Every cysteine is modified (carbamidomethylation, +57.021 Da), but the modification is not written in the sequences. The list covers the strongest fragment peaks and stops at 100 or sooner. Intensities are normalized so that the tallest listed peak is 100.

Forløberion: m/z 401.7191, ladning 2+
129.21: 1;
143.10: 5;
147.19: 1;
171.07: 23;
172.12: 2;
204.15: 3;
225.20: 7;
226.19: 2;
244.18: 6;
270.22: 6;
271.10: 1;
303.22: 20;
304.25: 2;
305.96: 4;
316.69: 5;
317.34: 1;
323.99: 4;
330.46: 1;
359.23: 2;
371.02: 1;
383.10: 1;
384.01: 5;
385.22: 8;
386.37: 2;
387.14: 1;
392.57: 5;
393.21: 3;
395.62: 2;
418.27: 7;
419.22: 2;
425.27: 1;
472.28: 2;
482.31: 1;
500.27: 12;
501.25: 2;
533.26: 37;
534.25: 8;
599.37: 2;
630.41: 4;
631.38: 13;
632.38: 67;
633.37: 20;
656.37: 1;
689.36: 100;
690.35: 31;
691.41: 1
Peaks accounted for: 204.15 [y2], 303.22 [y3], 418.27 [y4], 533.26 [y5], 632.38 [y6], 316.69 [y6^2], 689.36 [y7], 171.07 [b2], 270.22 [b3], 385.22 [b4], 500.27 [b5], 656.37 [b7], 143.10 [a2], 386.37 [b4 isotope], 419.22 [y4 isotope], 501.25 [b5 isotope], 534.25 [y5 isotope], 633.37 [y6 isotope], 690.35 [y7 isotope]
Sequences that fit: {"IGVDDVGK": "high, 99%"}
Modifications: none | Elemental formula: C34H59N9O13 | Cleavages seen: 7 of 7 | Observed mass: 801.424 Da | Termini: one end was not made by the enzyme | Order taken from the database: none

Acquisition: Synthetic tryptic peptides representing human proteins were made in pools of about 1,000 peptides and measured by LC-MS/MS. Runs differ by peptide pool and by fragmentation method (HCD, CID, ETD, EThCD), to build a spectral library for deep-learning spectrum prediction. Sample conditions: run type: standard; material: synthetic tryptic peptide pool. Which instrument and fragmentation? Orbitrap Fusion ETD and CID. Low-resolution MS/MS; allow 0.5 m/z on fragment masses. The peptides are synthetic standards.